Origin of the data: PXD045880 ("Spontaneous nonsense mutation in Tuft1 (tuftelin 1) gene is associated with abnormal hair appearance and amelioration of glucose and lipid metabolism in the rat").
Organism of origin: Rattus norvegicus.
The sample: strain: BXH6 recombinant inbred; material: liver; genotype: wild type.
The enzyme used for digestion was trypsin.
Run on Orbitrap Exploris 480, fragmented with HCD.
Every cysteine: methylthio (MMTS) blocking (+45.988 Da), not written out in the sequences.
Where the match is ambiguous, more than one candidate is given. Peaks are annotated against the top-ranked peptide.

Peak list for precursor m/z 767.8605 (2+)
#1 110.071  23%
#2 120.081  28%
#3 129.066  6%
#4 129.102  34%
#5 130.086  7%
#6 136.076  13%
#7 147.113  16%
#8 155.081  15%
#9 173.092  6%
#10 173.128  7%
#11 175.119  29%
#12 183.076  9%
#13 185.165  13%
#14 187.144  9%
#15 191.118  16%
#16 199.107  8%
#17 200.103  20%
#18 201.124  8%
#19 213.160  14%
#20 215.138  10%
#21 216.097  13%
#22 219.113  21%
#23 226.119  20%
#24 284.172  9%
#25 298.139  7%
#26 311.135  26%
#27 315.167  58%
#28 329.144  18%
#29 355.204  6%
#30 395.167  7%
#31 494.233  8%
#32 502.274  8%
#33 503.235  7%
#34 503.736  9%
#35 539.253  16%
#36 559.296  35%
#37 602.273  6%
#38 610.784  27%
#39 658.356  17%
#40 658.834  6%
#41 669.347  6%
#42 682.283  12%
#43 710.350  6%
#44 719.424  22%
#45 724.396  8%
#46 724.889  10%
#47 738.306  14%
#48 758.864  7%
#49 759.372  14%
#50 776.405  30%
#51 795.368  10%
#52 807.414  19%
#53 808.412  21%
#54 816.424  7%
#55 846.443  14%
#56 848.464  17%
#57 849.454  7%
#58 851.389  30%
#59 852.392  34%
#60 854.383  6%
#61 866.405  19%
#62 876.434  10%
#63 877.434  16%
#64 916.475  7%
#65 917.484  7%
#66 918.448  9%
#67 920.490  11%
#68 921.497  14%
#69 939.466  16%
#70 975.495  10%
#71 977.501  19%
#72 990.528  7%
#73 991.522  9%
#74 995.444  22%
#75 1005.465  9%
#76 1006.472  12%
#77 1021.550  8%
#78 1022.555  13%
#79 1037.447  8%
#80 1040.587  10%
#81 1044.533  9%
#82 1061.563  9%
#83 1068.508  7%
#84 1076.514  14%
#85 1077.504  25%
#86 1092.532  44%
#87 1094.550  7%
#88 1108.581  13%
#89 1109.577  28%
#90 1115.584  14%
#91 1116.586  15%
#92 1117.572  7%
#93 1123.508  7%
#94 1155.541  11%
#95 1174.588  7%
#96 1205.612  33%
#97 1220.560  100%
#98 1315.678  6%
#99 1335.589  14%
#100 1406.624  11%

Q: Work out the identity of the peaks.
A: y1 +R at 175.119; y5 at 682.283; y6 +I at 795.368; y7 +A at 866.405; y8 +E at 995.444; y9 +Q at 1123.508; y10 +P at 1220.560; y10^2+ at 610.784; y11 +D at 1335.589; y12 +A at 1406.624; b3 +KAD at 315.167; y10-NH3^2+ at 602.273; b3-NH3 at 298.139; parent-H2O^2+ at 758.864; int. QEA-H2O at 311.135; int. QEA at 329.144

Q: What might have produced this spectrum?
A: {"KADPQEAINCLMR": "very high, 99%"}
Likely co-fragmented peptide: AADHVEDLPGALSTLSDLHAHK, 3+, precursor 766.40. Ions: y1 at 147.113; y2 at 284.172; b4 at 395.167; b5 at 494.233; b7 at 738.306; y7 at 807.414; b8 at 851.389; y8 at 920.490; b10 at 1005.465; y9 at 1021.550; y10 at 1108.581